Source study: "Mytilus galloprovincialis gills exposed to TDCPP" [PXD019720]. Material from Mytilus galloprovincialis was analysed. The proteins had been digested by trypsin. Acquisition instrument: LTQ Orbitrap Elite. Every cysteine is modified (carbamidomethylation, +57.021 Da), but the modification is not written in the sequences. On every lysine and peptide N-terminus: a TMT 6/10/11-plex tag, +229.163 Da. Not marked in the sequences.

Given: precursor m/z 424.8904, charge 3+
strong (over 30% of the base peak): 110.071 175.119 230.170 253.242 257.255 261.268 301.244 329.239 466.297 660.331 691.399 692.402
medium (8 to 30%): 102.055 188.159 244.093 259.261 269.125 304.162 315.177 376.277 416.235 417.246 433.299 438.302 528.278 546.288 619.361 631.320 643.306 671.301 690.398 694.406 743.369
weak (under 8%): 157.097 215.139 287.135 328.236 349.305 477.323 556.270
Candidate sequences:
  VHM[Oxidation]NELER - confident
Modifications: oxidation on M3
Elemental formula: C50[13C]4H90N15[15N]O17S
Calculated monoisotopic mass: 1271.6495 Da
Error: -0.1 ppm
Intensity explained: 56%
Bond coverage: 7 of 7
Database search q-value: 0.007
Source protein: Actinin alpha (MGAL_10B074205, A0A8B6H3U1)
Neutral mass: 1271.649 Da
Residues the ladder does not order: none
Explained peaks:
175.119  y1 +R
304.162  y2 +E
417.246  y3 +L
546.288  y4 +E
660.331  y5 +N
329.239  b1 +V
466.297  b2 +H
287.135  y2-NH3
528.278  y4-H2O
643.306  y5-NH3
743.369  y6-CH4SO
301.244  a1
438.302  a2
244.093  int NE
102.055  imm(E)
110.071  imm(H)
230.170  whole tag